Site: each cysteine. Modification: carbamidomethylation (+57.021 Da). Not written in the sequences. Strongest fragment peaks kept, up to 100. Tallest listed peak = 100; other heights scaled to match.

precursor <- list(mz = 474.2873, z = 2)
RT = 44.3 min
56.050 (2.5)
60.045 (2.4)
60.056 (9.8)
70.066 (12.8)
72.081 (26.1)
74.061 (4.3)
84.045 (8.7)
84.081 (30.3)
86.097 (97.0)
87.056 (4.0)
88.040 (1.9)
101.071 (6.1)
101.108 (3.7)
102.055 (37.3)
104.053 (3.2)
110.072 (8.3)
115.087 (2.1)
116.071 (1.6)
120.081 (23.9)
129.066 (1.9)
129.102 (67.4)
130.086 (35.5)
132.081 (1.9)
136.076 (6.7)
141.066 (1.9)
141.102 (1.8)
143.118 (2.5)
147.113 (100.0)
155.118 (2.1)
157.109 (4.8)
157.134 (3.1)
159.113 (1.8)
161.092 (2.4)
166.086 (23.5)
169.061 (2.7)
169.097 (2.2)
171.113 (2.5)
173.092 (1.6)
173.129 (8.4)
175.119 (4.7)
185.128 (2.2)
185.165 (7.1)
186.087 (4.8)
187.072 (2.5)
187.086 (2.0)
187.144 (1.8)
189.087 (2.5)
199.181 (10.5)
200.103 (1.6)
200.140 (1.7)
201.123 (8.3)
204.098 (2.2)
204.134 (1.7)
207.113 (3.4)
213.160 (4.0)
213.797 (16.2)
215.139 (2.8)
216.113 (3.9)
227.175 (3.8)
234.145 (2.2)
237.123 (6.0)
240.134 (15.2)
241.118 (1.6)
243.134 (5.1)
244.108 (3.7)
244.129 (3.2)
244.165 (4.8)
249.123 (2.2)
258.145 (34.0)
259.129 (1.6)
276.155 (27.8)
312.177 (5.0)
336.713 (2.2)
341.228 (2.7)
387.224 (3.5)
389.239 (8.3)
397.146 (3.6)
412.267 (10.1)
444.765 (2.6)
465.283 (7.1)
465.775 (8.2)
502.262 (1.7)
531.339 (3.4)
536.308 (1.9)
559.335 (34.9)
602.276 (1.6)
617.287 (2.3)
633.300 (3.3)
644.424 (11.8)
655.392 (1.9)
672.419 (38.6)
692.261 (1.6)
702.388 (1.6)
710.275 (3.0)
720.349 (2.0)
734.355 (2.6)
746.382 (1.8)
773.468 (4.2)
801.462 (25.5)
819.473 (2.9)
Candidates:
  RAIAFLEK (high, 99%)
Calculated monoisotopic mass: 946.5600 Da
Precursor error: +0.0 ppm
Backbone bonds with an ion: 5 of 7
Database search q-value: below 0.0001
From protein: 40S ribosomal protein S25 (CNAG_02359, J9VUU8)
Protein positions: 78-85
Species: Cryptococcus neoformans
Labelled peaks: 147.113 = y(1) +K | 276.155 = y(2) +E | 389.239 = y(3) +L | 536.308 = y(4) +F | 341.228 = b(3) +RAI | 412.267 = b(4) +A | 559.335 = b(5) +F | 672.419 = b(6) +L | 336.713 = b(6)++ | 801.462 = b(7) +E | 129.102 = y(1)-H2O | 130.086 = y(1)-NH3 | 258.145 = y(2)-H2O | 259.129 = y(2)-NH3 | 655.392 = b(6)-NH3 | 531.339 = a(5) | 644.424 = a(6) | 773.468 = a(7) | 465.283 = prec-H2O++ | 465.775 = prec-NH3++ | 157.134 = internal AI-CO | 185.128 = internal AI | 215.139 = internal LE-CO | 243.134 = internal LE | 84.045 = imm E-H2O | 84.081 = imm K-NH3 | 86.097 = imm L/I | 101.108 = imm K | 102.055 = imm E | 120.081 = imm F

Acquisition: The biological material was derived from Cryptococcus neoformans VNI. The digest was prepared with trypsin. The instrument used was Q Exactive HF.